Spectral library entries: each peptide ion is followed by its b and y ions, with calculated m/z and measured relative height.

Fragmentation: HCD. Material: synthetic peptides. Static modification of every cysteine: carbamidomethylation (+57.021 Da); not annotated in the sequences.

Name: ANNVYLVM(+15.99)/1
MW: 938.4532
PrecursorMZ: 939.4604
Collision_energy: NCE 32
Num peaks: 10
166.053 73 y1
186.087 51 b2
265.122 93 y2
300.130 100 b3
378.206 24 y3
399.199 82 b4
541.269 29 y4
562.262 33 b5
675.346 34 b6
774.414 9 b7

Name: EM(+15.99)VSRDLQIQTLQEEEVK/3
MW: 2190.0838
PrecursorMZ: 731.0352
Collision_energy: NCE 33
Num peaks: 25
147.113 58 y1
246.181 70 y2
277.085 42 b2
367.661 6 b6 2+
375.224 27 y3
376.154 9 b3
424.203 9 b7 2+
437.729 6 y7 2+
488.232 48 b8 2+
504.266 64 y4
544.774 12 b9 2+
608.803 6 b10 2+
619.287 12 b5
633.309 85 y5
659.327 9 b11 2+
734.314 24 b6
761.368 100 y6
847.398 70 b7
874.452 91 y7
908.476 18 y15 2+
958.010 27 y16 2+
973.462 3 b16 2+
1088.541 58 b9
1103.558 67 y9
1216.642 48 y10

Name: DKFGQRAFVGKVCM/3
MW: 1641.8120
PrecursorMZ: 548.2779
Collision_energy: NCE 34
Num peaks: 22
150.058 11 y1
244.129 21 b2
310.089 65 y2
391.198 12 b3
402.212 2 b7 2+
409.157 8 y3
475.746 2 b8 2+
525.280 3 b9 2+
534.278 3 y9 2+
553.791 3 b10 2+
594.274 12 y5
598.307 4 y10 2+
617.838 9 b11 2+
626.818 58 y11 2+
667.372 7 b12 2+
693.342 6 y6
700.352 100 y12 2+
840.411 2 y7
911.448 1 y8
950.484 1 b8
1049.553 2 b9
1106.574 2 b10

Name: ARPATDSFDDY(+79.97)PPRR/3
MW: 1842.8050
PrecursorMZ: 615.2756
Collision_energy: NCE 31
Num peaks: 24
175.119 13 y1
228.146 10 b2
263.166 100 y4 2+
331.220 1 y2
384.681 37 y5 2+
428.273 6 y3
442.195 16 y6 2+
497.283 1 b5
499.708 5 y7 2+
525.326 8 y4
573.242 4 y8 2+
612.310 23 b6
616.758 18 y9 2+
699.342 15 b7
724.796 3 y11 2+
768.355 7 y5
808.841 18 y13 2+
835.354 10 b14 2+
846.410 5 b8
883.382 5 y6
961.437 11 b9
998.409 9 y7
1076.464 28 b10
1319.494 16 b11

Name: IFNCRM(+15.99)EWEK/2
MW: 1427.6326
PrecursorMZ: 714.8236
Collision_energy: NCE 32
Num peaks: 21
147.113 100 y1
261.160 39 b2
276.155 58 y2
375.203 8 b3
462.235 47 y3
484.210 6 b7 2+
577.250 11 b8 2+
584.747 33 y8 2+
591.277 6 y4
641.771 8 b9 2+
658.282 53 y9 2+
691.334 19 b5
738.313 6 y5
838.370 6 b6
894.414 6 y6
967.412 64 b7
1054.444 11 y7
1153.492 36 b8
1168.487 33 y8
1282.534 36 b9
1315.556 8 y9

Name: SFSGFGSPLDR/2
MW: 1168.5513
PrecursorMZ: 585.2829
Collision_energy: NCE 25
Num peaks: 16
175.119 6 y1
235.108 43 b2
290.146 2 y2
322.140 14 b3
379.161 5 b4
396.206 7 y7 2+
468.233 16 y9 2+
500.283 30 y4
526.230 7 b5
541.767 7 y10 2+
587.315 18 y5
644.336 83 y6
791.405 24 y7
848.426 42 y8
935.458 100 y9
995.447 1 b10

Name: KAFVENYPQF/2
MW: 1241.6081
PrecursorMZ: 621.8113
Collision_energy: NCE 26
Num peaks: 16
166.086 26 y1
200.139 2 b2
294.145 10 y2
347.208 4 b3
391.198 69 y3
426.716 5 b7 2+
446.276 16 b4
475.243 9 b8 2+
539.272 9 b9 2+
554.261 7 y4
575.319 7 b5
689.362 14 b6
797.346 2 y6
852.425 100 b7
949.478 10 b8
1077.536 22 b9

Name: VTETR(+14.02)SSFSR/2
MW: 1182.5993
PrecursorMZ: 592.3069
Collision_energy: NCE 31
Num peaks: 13
175.119 21 y1
201.123 12 b2
262.151 2 y2
409.219 1 y3
427.728 100 y7 2+
431.214 1 b4
492.249 2 y8 2+
496.251 6 y4
542.773 4 y9 2+
601.330 2 b5
775.394 5 b7
922.463 8 b8
1009.495 19 b9

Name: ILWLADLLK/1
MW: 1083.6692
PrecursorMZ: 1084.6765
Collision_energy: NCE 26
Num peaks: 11
373.281 14 y3
413.255 34 b3
488.308 24 y4
526.339 23 b4
559.345 18 y5
597.376 11 b5
672.429 19 y6
712.403 79 b6
825.487 100 b7
858.508 19 y7
938.571 35 b8

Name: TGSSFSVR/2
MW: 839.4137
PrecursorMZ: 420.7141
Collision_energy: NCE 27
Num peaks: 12
159.076 74 b2
175.119 14 y1
246.108 14 b3
254.648 6 y4 2+
274.187 7 y2
298.164 2 y5 2+
341.680 2 y6 2+
361.219 41 y3
508.288 63 y4
595.320 71 y5
682.352 100 y6
739.373 64 y7

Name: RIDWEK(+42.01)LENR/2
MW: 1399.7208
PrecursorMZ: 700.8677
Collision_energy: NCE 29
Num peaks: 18
175.119 18 y1
270.192 4 b2
289.162 60 y2
385.219 93 b3
418.204 1 y3
435.727 5 b6 2+
531.289 2 y4
571.299 7 b4
622.817 1 y9 2+
700.341 40 b5
830.437 6 y6
870.447 16 b6
983.531 13 b7
1016.516 100 y7
1112.573 58 b8
1131.543 14 y8
1226.616 17 b9
1244.627 17 y9